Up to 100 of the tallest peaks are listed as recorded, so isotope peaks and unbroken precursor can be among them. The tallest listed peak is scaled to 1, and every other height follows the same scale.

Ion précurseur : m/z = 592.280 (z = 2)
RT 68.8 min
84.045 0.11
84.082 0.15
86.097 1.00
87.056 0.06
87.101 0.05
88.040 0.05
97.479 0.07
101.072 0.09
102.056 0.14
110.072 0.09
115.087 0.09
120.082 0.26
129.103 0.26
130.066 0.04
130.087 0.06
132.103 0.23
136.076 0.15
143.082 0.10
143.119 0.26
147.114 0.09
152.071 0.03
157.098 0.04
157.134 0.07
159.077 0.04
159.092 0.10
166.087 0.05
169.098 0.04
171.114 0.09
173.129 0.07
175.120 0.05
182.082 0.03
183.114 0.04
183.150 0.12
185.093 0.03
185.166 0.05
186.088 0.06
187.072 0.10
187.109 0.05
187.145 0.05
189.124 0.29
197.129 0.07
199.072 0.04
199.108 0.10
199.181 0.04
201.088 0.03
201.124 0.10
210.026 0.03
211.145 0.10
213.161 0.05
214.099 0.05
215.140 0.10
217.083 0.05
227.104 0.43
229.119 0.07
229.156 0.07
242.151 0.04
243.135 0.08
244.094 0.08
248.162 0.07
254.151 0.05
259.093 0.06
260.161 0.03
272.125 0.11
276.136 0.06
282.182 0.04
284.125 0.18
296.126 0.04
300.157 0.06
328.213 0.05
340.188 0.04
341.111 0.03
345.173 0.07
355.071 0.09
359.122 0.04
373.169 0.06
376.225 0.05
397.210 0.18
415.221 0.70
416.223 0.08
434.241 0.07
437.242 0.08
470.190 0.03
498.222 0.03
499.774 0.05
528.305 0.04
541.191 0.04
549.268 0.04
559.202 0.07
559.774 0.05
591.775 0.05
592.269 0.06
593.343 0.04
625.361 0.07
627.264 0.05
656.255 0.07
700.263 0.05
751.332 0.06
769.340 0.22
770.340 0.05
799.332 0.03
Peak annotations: 132.103 y1 | 189.124 y2 | 415.221 y4 | 528.305 y5 | 625.361 y6 | 187.072 b2 | 244.094 b3 | 559.202 b6 | 656.255 b7 | 769.340 b8 | 171.114 y2-18 | 300.157 y3-18 | 397.210 y4-18 | 541.191 b6-18 | 751.332 b8-18 | 159.077 a2 | 284.125 PEG internal | 340.188 EPL internal | 359.122 DGGE internal | 437.242 EPLP internal | 84.045 Imm-E-18 | 86.097 Imm-L/I | 88.040 Imm-D | 102.056 Imm-E | 87.101 Imm-L/I iso1 | 416.223 y4 iso1 | 770.340 b8 iso1
Putative peptide: ADGGEEPLPEGI (0.99)
Modified residues: none | Theoretical neutral mass: 1182.5404 Da | Bond coverage: 7 of 11 | Observed mass: 1182.545 Da | Specificity: one end was not made by the enzyme | Order taken from the database: A1-D2, G4-E6, P9-E10

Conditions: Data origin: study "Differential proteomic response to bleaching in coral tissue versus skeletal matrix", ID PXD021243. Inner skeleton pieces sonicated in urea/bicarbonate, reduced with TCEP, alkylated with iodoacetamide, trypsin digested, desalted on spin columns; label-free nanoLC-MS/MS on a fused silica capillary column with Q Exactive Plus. The sample: organism: Montipora capitata; material: skeletal matrix; treatment: non-bleached. Protease used: trypsin. The fragmentation method was HCD.